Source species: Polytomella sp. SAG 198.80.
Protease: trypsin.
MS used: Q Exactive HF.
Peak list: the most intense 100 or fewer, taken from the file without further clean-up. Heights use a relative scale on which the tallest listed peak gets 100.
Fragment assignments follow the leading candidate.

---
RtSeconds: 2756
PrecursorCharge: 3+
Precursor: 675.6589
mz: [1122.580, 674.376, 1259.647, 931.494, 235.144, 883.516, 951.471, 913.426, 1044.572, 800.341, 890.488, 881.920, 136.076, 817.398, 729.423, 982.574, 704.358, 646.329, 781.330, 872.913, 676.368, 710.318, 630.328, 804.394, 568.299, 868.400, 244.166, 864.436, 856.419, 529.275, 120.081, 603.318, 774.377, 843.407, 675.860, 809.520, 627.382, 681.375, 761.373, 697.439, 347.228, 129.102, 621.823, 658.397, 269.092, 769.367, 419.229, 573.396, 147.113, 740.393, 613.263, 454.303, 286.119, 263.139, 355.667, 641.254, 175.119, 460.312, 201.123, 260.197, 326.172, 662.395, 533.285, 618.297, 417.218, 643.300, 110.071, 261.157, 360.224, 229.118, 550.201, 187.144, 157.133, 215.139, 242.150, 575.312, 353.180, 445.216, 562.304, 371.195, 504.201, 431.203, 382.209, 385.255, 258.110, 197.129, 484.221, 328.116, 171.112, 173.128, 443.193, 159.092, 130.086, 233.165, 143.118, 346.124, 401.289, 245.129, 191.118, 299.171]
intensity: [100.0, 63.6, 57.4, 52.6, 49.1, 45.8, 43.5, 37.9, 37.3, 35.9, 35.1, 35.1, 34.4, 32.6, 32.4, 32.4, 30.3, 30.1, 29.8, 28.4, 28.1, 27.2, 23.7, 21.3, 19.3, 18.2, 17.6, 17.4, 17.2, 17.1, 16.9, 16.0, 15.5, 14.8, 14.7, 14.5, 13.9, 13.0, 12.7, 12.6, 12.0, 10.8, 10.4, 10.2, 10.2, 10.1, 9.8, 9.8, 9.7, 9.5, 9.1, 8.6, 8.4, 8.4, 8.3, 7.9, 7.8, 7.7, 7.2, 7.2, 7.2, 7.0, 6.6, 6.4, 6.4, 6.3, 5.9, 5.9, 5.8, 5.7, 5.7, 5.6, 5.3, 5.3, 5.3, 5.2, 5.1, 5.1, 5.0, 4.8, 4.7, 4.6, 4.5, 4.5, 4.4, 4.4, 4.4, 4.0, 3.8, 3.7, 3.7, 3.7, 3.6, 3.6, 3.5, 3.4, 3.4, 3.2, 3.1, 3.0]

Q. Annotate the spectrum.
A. 147.113 y1, 260.197 y2, 347.228 y3, 460.312 y4, 573.396 y5, 1122.580 y10, 1259.647 y11, 630.328 y11++, 817.398 y15++, 881.920 y16++, 263.139 b2, 129.102 y1-H2O, 130.086 y1-NH3, 872.913 y16-H2O++, 245.129 b2-H2O, 443.193 b8-H2O++, 235.144 a2, 110.071 imm H, 136.076 imm Y

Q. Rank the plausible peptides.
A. YVESSAEHSAMMELLSLK
Certainty: 99%
Other contenders: none in contention

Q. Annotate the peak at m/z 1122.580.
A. The peak at m/z 1122.580 belongs to y10, i.e. the last 10 residues (SAMMELLSLK), charge 1+.

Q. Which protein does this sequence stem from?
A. Uncharacterized protein (PPAR00522_LOCUS17385, A0A7S0VIV4, Polytomella parva), residues 204 to 221.

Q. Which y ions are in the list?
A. y1, y2, y3, y4, y5, y10, y11, y15 and y16.